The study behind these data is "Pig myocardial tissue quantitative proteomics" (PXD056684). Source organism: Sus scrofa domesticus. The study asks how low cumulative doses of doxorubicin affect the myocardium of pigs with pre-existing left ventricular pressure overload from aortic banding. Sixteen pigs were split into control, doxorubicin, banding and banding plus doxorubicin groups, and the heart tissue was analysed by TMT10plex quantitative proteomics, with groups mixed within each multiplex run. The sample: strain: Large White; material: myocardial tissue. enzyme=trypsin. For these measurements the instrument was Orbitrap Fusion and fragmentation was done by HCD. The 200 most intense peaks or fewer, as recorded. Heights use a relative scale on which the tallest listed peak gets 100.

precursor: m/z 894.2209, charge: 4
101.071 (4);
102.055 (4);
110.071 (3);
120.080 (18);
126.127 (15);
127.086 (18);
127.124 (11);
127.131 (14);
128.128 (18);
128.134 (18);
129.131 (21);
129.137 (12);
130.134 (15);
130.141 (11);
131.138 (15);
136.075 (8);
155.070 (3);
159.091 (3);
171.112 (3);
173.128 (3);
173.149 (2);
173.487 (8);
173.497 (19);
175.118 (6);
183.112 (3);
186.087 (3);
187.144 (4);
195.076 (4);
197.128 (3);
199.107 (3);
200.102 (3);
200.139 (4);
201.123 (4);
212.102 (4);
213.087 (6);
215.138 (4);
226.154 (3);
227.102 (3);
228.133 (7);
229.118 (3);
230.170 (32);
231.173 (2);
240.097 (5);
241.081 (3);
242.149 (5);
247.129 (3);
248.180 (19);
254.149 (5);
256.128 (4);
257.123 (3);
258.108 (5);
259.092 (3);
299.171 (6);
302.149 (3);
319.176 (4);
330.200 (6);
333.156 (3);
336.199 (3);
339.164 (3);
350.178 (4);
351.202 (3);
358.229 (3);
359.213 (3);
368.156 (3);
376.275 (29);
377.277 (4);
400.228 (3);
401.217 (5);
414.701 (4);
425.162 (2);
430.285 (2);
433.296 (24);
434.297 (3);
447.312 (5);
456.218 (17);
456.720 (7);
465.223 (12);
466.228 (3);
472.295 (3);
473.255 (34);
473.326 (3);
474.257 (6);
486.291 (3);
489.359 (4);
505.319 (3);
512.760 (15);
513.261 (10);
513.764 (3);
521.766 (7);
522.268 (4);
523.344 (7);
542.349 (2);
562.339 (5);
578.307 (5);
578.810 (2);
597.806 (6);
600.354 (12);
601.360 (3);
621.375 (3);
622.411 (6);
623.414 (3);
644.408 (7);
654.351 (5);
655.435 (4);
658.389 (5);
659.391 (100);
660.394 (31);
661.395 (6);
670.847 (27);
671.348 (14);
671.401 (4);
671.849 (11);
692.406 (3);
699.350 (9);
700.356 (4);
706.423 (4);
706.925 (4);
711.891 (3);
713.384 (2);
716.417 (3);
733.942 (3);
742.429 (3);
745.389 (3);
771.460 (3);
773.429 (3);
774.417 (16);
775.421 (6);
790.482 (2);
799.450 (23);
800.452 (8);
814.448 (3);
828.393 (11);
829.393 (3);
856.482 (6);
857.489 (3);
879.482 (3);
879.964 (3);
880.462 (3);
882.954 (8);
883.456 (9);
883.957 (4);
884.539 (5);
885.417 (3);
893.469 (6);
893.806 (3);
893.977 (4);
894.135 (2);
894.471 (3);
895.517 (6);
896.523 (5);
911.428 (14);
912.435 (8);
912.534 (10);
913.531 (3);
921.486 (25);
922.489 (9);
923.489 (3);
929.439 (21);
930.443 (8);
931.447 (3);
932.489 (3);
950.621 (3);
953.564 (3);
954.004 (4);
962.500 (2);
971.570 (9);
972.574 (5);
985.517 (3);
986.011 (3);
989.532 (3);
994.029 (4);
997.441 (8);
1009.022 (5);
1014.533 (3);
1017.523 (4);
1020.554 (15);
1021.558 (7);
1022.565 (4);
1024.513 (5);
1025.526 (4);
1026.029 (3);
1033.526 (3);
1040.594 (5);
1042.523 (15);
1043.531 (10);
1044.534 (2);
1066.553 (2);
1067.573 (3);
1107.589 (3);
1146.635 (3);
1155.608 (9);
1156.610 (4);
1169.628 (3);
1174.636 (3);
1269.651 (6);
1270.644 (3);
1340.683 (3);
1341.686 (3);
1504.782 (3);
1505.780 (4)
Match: [TMT6plex]-ELQAQLQEQQVQVEM[Oxidation]DMSK[TMT6plex]PDLTAALR - 75%; [TMT6plex]-ELQAQLQEQQVQVEMDM[Oxidation]SK[TMT6plex]PDLTAALR - 15%
The doubt is over which residue is modified.
Observed mass: 3572.854 Da
Annotated peaks under the best match: 175.118: y1, 644.408: y6, 856.482: y8, 716.417: y11^2, 359.213: b1, 472.295: b2, 600.354: b3, 799.450: b5, 912.534: b6, 1040.594: b7, 1169.628: b8, 1066.553: y17-NH3^2, 771.460: a5, 884.539: a6, 101.071: imm(Q), 102.055: imm(E), 230.170: cleaved tag, 126.127: reporter ion, 127.124: reporter ion, 127.131: reporter ion, 128.128: reporter ion, 128.134: reporter ion, 129.131: reporter ion, 129.137: reporter ion, 130.134: reporter ion, 130.141: reporter ion, 131.138: reporter ion, 231.173: cleaved tag M+1, 601.360: b3 M+1, 800.452: b5 M+1, 857.489: y8 M+1, 913.531: b6 M+1